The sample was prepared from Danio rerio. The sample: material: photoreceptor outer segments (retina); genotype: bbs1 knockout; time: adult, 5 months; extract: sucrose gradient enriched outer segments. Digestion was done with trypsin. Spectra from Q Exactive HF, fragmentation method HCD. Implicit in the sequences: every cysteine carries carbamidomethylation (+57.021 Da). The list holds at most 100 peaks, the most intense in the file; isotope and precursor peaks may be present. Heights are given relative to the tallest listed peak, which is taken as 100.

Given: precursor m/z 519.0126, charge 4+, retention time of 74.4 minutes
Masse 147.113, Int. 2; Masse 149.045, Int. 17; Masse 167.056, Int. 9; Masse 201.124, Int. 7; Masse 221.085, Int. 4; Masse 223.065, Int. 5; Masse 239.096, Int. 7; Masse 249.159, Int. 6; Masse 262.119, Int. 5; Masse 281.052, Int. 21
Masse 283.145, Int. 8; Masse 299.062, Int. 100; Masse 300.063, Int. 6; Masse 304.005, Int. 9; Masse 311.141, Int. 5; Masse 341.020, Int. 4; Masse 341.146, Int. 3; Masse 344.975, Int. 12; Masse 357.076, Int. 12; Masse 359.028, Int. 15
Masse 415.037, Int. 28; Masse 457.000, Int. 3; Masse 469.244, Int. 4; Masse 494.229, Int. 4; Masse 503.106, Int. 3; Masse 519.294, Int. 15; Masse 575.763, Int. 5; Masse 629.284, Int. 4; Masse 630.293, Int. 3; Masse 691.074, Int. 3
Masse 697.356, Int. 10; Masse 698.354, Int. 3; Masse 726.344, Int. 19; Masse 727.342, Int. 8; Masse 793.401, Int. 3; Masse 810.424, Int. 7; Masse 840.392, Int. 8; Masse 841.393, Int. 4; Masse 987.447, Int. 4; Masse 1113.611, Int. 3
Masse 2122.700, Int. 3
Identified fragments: 147.113 [y1 +K], 629.284 [y5], 726.344 [y6 +P], 840.392 [y7 +N], 987.447 [y8 +F], 494.229 [y8^2], 575.763 [y9^2 +Y], 697.356 [b6], 810.424 [b7 +L], 793.401 [b7-17], 201.124 [a2], 698.354 [b6 M+1], 727.342 [y6 M+1], 841.393 [y7 M+1]
What it could be: {"DLKPENLLYFNPHEESK": 0.99}
Chemical formula: C94H141N23O30; Calculated mass: 2072.0215 Da; Mass error: -0.1 ppm; Bond coverage: 8 of 16; Protein: Calcium/calmodulin-dependent protein kinase 1Db (camk1db, B5MF72); Taxon: Danio rerio; Precursor neutral mass: 2072.021 Da; Residues whose order the peaks leave open: D1-N6, H13-S16